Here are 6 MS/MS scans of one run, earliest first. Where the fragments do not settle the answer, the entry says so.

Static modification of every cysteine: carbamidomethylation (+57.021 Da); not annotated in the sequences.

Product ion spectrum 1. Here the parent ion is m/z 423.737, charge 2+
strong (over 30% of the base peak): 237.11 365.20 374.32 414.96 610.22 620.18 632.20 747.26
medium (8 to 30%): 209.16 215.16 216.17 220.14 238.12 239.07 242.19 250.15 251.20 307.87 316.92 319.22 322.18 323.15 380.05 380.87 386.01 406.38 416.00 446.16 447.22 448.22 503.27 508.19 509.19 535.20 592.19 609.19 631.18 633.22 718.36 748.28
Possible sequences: none found

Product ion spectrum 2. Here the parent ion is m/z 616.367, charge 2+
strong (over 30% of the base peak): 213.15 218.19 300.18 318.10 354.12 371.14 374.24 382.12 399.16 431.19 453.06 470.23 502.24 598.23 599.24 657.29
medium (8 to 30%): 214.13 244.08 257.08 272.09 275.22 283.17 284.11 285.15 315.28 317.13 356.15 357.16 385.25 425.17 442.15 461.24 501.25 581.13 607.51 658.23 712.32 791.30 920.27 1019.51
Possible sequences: none found

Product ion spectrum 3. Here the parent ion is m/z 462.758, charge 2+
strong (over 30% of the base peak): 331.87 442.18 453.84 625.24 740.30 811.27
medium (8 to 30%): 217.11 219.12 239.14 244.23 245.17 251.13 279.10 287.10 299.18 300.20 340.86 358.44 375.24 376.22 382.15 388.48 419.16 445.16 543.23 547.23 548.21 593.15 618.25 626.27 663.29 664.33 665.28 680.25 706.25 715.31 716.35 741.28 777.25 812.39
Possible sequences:
  MLHTPIGR [weak]
Fragment assignments: 442.18: y4, 543.23: y5, 680.25: y6, 340.86: y6++, 382.15: b3, 663.29: y6-NH3, 217.11: a2, 453.84: precursor-H2O++, 664.33: y6-NH3 13C

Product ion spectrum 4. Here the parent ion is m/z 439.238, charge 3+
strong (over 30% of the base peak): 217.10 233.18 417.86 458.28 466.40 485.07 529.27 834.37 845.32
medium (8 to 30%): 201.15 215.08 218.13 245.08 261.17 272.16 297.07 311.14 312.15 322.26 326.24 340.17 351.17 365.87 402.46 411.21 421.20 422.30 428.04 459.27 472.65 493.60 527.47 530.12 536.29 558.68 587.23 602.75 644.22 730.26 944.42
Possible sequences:
  DGVLPPAEFSRK [weak]
Fragment assignments: 834.37: y7, 417.86: y7++, 466.40: y8++, 272.16: b3

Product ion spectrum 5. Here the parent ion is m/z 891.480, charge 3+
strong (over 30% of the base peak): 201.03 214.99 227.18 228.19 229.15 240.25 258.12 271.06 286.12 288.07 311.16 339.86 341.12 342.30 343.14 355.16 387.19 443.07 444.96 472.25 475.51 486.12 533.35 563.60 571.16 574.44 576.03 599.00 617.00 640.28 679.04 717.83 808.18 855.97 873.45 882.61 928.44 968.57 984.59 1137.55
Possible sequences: no confident match

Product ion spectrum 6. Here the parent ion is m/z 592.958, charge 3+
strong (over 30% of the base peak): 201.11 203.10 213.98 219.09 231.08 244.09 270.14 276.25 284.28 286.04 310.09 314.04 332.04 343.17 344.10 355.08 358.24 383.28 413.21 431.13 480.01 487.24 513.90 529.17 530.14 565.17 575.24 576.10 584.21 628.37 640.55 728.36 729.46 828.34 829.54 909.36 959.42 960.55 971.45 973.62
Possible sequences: unassigned

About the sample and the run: Taxon: Bacillus subtilis subsp. subtilis NCIB 3610 = ATCC 6051 = DSM 10. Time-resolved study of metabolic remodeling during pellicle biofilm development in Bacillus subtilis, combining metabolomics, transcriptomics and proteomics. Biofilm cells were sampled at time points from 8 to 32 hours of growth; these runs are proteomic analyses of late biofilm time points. The digestion used trypsin. Fragmentation technique: HCD. The fragment scans are low resolution (about ±0.5 m/z).